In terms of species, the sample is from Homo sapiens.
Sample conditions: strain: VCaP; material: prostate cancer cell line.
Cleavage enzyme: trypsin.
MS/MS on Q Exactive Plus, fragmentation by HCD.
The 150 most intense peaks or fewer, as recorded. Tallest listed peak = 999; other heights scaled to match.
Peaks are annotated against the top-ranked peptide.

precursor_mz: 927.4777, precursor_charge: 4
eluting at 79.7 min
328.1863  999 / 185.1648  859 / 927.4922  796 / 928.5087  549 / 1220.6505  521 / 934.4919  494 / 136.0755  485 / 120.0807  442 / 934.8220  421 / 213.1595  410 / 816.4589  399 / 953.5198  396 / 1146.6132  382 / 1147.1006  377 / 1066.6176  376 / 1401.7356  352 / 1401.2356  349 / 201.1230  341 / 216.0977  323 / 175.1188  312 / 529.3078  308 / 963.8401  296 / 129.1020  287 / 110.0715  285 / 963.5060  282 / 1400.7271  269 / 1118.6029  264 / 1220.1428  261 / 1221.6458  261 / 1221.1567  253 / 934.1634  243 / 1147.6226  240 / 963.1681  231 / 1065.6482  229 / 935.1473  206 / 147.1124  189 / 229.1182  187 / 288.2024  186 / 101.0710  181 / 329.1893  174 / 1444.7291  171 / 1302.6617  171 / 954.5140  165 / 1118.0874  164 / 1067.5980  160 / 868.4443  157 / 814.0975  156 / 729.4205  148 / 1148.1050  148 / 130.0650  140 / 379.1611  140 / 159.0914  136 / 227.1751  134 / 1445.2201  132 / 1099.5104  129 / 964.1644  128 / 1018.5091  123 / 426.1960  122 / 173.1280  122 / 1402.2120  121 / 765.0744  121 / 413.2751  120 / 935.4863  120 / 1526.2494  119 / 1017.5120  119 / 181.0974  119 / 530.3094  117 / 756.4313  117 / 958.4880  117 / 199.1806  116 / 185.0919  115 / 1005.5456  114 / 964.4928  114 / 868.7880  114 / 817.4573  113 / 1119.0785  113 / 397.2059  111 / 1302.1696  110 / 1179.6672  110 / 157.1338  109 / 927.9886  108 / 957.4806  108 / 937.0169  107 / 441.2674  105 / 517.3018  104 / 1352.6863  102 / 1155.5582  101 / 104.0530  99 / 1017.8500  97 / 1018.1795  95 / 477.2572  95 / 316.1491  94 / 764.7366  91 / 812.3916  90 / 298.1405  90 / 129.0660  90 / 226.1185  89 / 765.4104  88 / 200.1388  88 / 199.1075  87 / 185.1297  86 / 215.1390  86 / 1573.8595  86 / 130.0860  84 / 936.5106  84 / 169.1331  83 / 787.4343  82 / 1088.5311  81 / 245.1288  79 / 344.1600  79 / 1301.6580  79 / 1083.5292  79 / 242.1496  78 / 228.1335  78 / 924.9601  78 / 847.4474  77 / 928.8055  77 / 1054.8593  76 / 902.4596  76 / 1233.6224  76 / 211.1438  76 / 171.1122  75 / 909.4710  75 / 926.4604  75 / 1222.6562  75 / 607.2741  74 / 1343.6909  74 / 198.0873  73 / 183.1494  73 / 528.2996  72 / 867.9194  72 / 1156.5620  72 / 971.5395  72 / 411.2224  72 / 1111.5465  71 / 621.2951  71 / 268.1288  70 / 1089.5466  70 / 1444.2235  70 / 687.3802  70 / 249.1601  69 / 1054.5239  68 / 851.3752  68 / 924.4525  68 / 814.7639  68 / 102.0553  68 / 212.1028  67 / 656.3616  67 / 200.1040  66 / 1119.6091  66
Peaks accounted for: 101.07 Imm-Q | 102.06 Imm-E | 110.07 Imm-H | 120.08 Imm-F | 136.08 Imm-Y | 171.11 int GL | 173.13 int LS-CO | 175.12 y(1) | 181.10 int PT-H2O | 183.15 int LP-CO | 185.09 int SP | 185.16 a(2) | 198.09 int SQ-H2O | 199.11 int PT | 199.18 int LL-CO | 201.12 int LS | 211.14 int LP | 213.16 b(2) | 216.10 int SQ | 227.18 int LL | 229.12 int ID | 245.13 y(2)-NH3 | 298.14 int DLS-H2O | 316.15 int DLS | 328.19 b(3) | 329.19 b(3) iso1 | 379.16 int SQY | 413.28 a(4) | 441.27 b(4) | 477.26 y(9)^2+ | 528.30 b(5) | 529.31 y(5) | 530.31 y(5) iso1 | 656.36 b(6) | 687.38 y(13)^2+ | 729.42 y(7) | 787.43 y(15)^2+ | 814.10 y(23)^3+ | 816.46 y(8) | 817.46 y(8) iso1 | 868.44 y(24)^3+ | 934.49 y(26)^3+ | 934.82 y(26)^3+ iso1 | 937.02 y(18)^2+ | 953.52 y(9) | 1005.55 y(19)^2+ | 1066.62 y(10) | 1111.55 b(31)^3+ | 1118.60 y(21)^2+ | 1147.10 y(22)^2+ | 1179.67 y(11) | 1220.65 y(23)^2+ | 1221.16 y(23)^2+ iso1 | 1343.69 y(25)-H2O^2+ | 1352.69 y(25)^2+ | 1444.73 y(27)^2+ | 1445.22 y(27)^2+ iso1 | 1526.25 y(28)^2+ | 1573.86 y(15)
Top candidate: VIDLSQYSPTYFGPEHAQ(+0.98)VLSGHLLHSSLPGLSR, 80%; else VIDLSQYSPTYFGPEHAQVLSGHLLHSSLPGLSR via the M+1 peak, 5%
Species: Homo sapiens